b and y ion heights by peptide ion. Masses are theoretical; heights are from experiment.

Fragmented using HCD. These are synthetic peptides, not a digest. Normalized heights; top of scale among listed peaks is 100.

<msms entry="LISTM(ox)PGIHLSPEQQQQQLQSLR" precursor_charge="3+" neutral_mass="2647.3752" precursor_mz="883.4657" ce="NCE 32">
<masses>175.119 227.175 252.150 288.203 314.207 375.235 415.255 436.751 483.758 503.294 562.291 564.810 616.378 628.839 693.360 716.365 741.887 744.436 785.403 824.922 829.449 872.495 888.951 910.474 952.980 966.508 967.016 995.527 1000.553 1044.053 1073.552 1079.592 1117.571 1128.612 1166.624 1168.095 1181.097 1211.611 1256.671 1268.153 1385.713 1392.719 1482.766 1520.778 1569.798 1648.836 1682.882 1819.941</masses>
<heights>40 82 2 15 16 64 6 1 2 61 12 2 61 2 1 5 23 67 7 2 3 76 2 37 2 9 4 6 67 100 1 6 11 34 17 8 8 59 17 2 4 4 57 3 46 2 17 7</heights>
<ann>"y1" "b2" "y4++" "y2" "b3" "y3" "b4" "y7++" "b9++" "y4" "b5" "y9++" "y5" "y10++" "y11++" "b7" "y12++" "y6" "y13++" "b15++" "b8" "y7" "b16++" "y15++" "b17++" "b9" "y16++" "y17++" "y8" "y18++" "b19++" "b10" "y19++" "y9" "b11" "y20++" "b21++" "y21++" "y10" "y22++" "y11" "b13" "y12" "b14" "y13" "b15" "y14" "y15"</ann>
</msms>

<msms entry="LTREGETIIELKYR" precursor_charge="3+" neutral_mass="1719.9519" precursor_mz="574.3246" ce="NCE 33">
<masses>175.119 215.139 290.184 338.182 411.248 466.277 579.361 686.347 708.404 787.394 821.488 900.479 1013.563</masses>
<heights>94 28 15 69 24 33 60 35 100 83 77 62 12</heights>
<ann>"y1" "b2" "y4++" "y2" "y6++" "y3" "y4" "b6" "y5" "b7" "y6" "b8" "b9"</ann>
</msms>

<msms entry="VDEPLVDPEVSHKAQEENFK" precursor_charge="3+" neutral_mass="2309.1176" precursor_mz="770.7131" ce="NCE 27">
<masses>147.113 215.103 294.181 344.145 408.224 441.198 497.254 537.267 554.282 565.783 609.299 653.350 723.367 768.377 771.881 794.368 829.394 865.405 865.430 878.929 935.471 983.997 993.500 1048.518 1082.513 1106.032 1130.559 1217.591 1542.755</masses>
<heights>2 46 5 19 3 5 2 3 9 2 3 6 2 3 68 4 51 3 3 38 25 100 2 13 2 11 3 2 6</heights>
<ann>"y1" "b2" "y2" "b3" "y3" "b4" "y8++" "y4" "b5" "y9++" "y10++" "b6" "b13++" "b7" "y13++" "y6" "y14++" "y7" "b8" "y15++" "y16++" "y17++" "y8" "y18++" "b19++" "y19++" "y9" "y10" "y13"</ann>
</msms>

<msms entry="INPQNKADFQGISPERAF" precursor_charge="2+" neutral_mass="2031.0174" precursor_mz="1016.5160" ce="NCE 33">
<masses>228.134 237.123 325.187 393.224 453.246 522.267 567.289 619.320 695.383 706.352 707.360 733.375 766.421 790.397 819.436 820.407 854.426 876.457 881.448 902.952 933.977 959.974 1004.516 1028.516 1151.584 1156.575 1266.611 1326.680 1337.648 1465.743 1579.786 1707.845 1804.898</masses>
<heights>18 1 2 12 2 6 2 25 1 41 6 5 3 8 5 5 3 32 3 100 2 15 17 1 37 1 31 1 47 15 21 2 7</heights>
<ann>"b2" "y2" "b3" "y3" "b4" "y4" "b5" "y5" "b6" "y6" "b13++" "y13++" "b7" "y14++" "y7" "b15++" "y15++" "y8" "b8" "y16++" "b17++" "y17++" "y9" "b9" "y10" "b10" "y11" "b12" "y12" "y13" "y14" "y15" "y16"</ann>
</msms>

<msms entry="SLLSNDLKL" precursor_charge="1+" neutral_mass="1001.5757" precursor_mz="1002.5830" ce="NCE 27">
<masses>201.123 260.197 314.207 373.281 401.239 488.308 515.282 602.351 630.309 689.383 743.393 802.467 871.488</masses>
<heights>13 15 18 27 9 19 10 27 100 50 51 38 41</heights>
<ann>"b2" "y2" "b3" "y3" "b4" "y4" "b5" "y5" "b6" "y6" "b7" "y7" "b8"</ann>
</msms>

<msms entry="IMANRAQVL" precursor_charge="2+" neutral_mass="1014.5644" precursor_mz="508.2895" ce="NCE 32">
<masses>132.102 231.170 245.132 393.208 586.313 657.350 700.410 771.447 785.409 884.477 902.488</masses>
<heights>8 7 13 3 4 4 11 100 28 6 48</heights>
<ann>"y1" "y2" "b2" "b7++" "b5" "b6" "y6" "y7" "b7" "b8" "y8"</ann>
</msms>

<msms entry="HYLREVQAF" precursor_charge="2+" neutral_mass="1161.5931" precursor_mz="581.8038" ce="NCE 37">
<masses>166.086 237.123 285.661 301.130 350.182 365.182 399.716 414.214 463.746 464.250 499.264 513.274 570.315 699.357 749.394 798.426 862.478 926.484 997.521 1025.542</masses>
<heights>59 15 6 52 30 3 27 4 70 25 9 3 7 20 11 31 73 30 5 100</heights>
<ann>"y1" "y2" "b4++" "b2" "b5++" "y3" "b6++" "b3" "b7++" "y4" "b8++" "y8++" "b4" "b5" "y6" "b6" "y7" "b7" "b8" "y8"</ann>
</msms>

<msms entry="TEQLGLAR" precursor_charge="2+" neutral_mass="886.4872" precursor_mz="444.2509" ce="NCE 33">
<masses>175.119 231.098 246.156 359.156 359.240 416.262 529.346 657.404 786.447</masses>
<heights>20 40 20 20 7 87 75 100 10</heights>
<ann>"y1" "b2" "y2" "b3" "y3" "y4" "y5" "y6" "y7"</ann>
</msms>

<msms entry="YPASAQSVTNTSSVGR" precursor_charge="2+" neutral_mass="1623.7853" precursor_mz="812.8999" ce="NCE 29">
<masses>175.119 232.140 261.123 331.209 332.160 418.241 419.193 490.230 505.273 568.289 603.807 606.321 618.288 705.320 720.363 731.368 804.389 821.411 905.436 920.480 1007.512 1135.570 1206.607 1293.639 1364.676 1461.729</masses>
<heights>3 11 41 5 31 8 18 15 13 2 1 14 21 7 24 93 50 79 2 37 100 68 43 58 48 6</heights>
<ann>"y1" "y2" "b2" "y3" "b3" "y4" "b4" "b5" "y5" "y11++" "y12++" "y6" "b6" "b7" "y7" "y15++" "b8" "y8" "b9" "y9" "y10" "y11" "y12" "y13" "y14" "y15"</ann>
</msms>

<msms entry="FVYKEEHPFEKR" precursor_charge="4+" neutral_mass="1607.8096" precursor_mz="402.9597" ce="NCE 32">
<masses>175.119 247.144 303.214 338.692 407.222 432.257 454.898 471.743 487.921 536.265 579.325 600.312 676.378 681.844 796.388 813.437 942.479 1071.522</masses>
<heights>100 8 31 35 14 21 10 3 3 15 37 40 92 15 3 16 9 4</heights>
<ann>"y1" "b2" "y2" "y5++" "y6++" "y3" "y10+++" "y7++" "y11+++" "y8++" "y4" "y9++" "y5" "y10++" "b6" "y6" "y7" "y8"</ann>
</msms>